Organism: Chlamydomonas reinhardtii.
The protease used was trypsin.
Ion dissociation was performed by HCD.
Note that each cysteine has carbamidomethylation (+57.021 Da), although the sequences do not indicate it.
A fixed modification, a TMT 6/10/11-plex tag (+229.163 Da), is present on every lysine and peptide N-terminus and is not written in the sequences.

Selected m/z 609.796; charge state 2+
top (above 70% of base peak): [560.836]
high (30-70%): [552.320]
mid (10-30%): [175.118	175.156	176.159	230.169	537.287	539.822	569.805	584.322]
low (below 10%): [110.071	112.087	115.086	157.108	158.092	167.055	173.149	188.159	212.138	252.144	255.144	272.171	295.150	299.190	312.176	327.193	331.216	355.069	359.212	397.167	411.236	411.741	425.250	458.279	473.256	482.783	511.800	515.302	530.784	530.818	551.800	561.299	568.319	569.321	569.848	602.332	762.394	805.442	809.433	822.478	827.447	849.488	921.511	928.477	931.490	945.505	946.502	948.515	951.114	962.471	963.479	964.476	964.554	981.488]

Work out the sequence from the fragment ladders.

Precursor record: m/z 609.796 | charge 2+ | neutral mass 1217.577 Da.

y ions, from the C-terminus, starting at water plus a proton (19.018):
y1 175.118: +156.100 = R
y2 312.176: +137.058 = H
y4 537.287: +225.111 = perhaps P + Q (order unknown)
Whole peptide (MH+) minus the last y ion: 681.30 = a gap (residues unknown)

b-ion series, N-terminus onward, starting at 1.007 (a proton):
b1 359.212: +358.205 = E with the terminal +229.16
b2 458.279: +99.067 = V
b3 515.302: +57.023 = G

From b 515.302, y 537.287 and the neutral mass: 167.00 = S(+79.97)

The steps fix EVGS(+79.97)[225.111 Da]HR, where a mass stands for residues that they leave open.

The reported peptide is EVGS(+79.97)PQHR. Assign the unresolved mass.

Gap 225.111 -> PQ (225.111)
Calculated mass 1217.576 Da; observed 1217.577 Da.

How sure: firm, 99%
Peak identities: imm H 110.07, imm R-NH3 112.09, y1-H2O 157.11, y1-NH3 158.09, y1 175.12, tag ion 230.17, y2-NH3 295.15, y2 312.18, a1 331.22, b1 359.21, b2 458.28, b3 515.30, y4 537.29, b4-H3PO4 584.32, y7-H3PO4 762.39, b6-H3PO4 809.43